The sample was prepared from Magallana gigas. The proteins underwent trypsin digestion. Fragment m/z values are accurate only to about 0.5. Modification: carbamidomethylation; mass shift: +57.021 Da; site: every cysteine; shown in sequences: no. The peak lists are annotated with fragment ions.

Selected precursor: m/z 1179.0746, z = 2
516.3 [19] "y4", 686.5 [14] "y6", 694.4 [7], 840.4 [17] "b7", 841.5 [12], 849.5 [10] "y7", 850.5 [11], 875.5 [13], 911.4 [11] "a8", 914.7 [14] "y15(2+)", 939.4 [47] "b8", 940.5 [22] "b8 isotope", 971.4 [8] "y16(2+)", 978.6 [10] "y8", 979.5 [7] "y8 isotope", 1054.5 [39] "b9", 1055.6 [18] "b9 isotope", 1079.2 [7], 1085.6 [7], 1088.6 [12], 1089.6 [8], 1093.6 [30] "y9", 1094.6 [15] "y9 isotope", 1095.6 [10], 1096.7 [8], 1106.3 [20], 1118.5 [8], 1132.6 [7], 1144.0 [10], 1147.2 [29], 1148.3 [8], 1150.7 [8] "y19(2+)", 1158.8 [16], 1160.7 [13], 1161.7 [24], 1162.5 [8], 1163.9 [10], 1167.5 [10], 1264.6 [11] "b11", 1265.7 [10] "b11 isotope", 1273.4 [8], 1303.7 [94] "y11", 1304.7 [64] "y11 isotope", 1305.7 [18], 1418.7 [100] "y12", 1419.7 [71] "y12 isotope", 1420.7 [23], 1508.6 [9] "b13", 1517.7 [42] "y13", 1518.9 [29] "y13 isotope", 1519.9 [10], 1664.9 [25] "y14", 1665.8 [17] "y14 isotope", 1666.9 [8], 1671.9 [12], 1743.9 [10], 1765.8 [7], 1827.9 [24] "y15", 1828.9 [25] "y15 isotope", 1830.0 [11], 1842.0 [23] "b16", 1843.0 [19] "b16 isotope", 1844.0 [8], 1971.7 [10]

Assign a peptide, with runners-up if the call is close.
GMEVIYM[Oxidation]VDPIDEYAVQQLK
Confidence in the match: 0.99